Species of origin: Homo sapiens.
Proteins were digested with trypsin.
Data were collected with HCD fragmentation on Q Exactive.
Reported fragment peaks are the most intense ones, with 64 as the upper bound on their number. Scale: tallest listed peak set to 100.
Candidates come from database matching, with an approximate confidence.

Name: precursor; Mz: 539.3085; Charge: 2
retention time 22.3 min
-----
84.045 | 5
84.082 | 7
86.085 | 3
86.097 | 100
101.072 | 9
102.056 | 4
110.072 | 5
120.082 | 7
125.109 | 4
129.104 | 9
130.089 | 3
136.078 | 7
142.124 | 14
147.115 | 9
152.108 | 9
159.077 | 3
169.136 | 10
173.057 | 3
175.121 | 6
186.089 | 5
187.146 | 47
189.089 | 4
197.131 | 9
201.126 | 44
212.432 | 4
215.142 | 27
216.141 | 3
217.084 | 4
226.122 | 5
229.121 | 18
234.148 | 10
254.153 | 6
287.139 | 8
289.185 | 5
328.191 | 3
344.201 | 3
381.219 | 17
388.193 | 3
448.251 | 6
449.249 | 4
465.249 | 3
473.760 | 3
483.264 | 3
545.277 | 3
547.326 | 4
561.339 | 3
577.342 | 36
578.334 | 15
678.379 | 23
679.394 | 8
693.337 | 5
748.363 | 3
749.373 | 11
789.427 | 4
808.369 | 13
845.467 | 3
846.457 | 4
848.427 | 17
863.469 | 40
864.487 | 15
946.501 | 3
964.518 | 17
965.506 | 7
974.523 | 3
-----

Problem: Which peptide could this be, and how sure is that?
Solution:
1) LTGQTPVFSK (confidence 99%)

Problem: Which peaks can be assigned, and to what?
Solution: 84.045 = imm Q-NH3; 84.082 = imm K-NH3; 86.097 = imm L/I; 101.072 = imm Q; 120.082 = imm F; 129.104 = y(1)-H2O; 130.089 = y(1)-NH3; 147.115 = y(1); 159.077 = int TG; 186.089 = int GQ; 187.146 = a(2); 197.131 = b(2)-H2O; 215.142 = b(2); 216.141 = y(2)-H2O; 234.148 = y(2); 254.153 = b(3)-H2O; 287.139 = int TGQ; 344.201 = int PVF; 381.219 = y(3); 473.760 = y(9)-H2O 2+; 483.264 = b(5)-H2O; 577.342 = y(5); 679.394 = b(7)-H2O; 789.427 = y(7)-NH3; 845.467 = y(8)-H2O; 846.457 = y(8)-NH3; 863.469 = y(8); 946.501 = y(9)-H2O; 964.518 = y(9)

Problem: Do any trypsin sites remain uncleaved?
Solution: Zero.

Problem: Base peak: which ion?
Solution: Peak m/z 86.097 -> imm L/I: the immonium ion of leucine or isoleucine.